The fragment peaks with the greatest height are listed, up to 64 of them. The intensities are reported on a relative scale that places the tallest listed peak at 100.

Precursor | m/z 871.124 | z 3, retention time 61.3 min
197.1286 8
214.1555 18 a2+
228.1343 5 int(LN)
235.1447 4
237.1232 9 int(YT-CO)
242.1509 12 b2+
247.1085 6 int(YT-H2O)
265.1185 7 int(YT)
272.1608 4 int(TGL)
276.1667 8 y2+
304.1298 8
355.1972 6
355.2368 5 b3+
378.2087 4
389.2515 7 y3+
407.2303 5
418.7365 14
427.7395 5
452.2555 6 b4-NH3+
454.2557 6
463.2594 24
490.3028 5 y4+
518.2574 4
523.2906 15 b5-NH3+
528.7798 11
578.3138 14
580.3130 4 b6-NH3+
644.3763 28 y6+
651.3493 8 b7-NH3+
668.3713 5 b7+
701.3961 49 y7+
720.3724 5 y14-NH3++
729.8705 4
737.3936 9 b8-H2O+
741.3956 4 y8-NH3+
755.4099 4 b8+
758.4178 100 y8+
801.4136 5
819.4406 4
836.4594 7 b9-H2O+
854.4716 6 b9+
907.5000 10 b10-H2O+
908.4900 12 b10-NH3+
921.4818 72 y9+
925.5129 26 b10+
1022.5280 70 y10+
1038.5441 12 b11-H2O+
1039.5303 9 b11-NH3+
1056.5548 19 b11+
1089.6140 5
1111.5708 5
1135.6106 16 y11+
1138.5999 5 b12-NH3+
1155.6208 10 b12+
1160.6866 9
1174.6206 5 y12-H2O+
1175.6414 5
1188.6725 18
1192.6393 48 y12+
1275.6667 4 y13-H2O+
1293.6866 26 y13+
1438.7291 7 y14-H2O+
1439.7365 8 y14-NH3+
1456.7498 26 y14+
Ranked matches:
  QILNAGASVAMVYTGLTYGGPGTITR - 99%
PTMs: none
Calculated mass: 2610.3476 Da
Cleavages seen: 19 of 25
Measured neutral mass: 2610.350 Da
Order not shown by the fragments: Q1-I2, N4-A7, P21-G22, T25-R26

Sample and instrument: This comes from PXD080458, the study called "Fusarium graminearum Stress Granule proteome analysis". Species of origin: Fusarium graminearum. The sample: extract: stress granule-enriched fraction. Protein cleavage by trypsin. MS instrument: Q Exactive.